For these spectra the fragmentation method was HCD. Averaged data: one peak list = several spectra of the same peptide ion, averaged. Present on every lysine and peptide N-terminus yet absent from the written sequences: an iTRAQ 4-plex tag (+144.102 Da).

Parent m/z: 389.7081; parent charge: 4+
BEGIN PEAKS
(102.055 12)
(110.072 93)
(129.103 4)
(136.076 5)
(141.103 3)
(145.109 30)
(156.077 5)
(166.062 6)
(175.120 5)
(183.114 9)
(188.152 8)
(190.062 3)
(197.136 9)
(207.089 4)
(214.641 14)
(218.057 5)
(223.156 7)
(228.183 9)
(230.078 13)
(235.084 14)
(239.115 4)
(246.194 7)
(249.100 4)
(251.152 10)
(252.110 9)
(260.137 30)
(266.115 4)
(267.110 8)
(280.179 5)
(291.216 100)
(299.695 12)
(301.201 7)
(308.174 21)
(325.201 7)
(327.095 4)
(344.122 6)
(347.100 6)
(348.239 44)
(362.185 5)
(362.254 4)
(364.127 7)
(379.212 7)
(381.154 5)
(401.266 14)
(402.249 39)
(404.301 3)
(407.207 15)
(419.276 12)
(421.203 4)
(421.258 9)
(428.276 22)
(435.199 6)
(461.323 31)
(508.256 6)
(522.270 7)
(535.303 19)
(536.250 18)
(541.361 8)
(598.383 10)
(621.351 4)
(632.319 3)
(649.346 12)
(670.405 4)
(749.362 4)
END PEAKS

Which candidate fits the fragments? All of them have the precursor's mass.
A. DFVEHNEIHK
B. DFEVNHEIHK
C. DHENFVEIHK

Chosen: B (DFEVNHEIHK). Matched b and y ions by option: 7 for A, 9 for B and 6 for C.

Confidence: confident, 99%
Labelled peaks:
ion	m/z
imm(E)	102.055
imm(H)	110.072
whole tag	145.109
y2(2+)	214.641
b1	260.137
y1	291.216
a2	379.212
internal NHE	381.154
b2	407.207
y2	428.276
b6-NH3(2+)	435.199
a3	508.256
b3	536.250
y3	541.361
y4	670.405
b5	749.362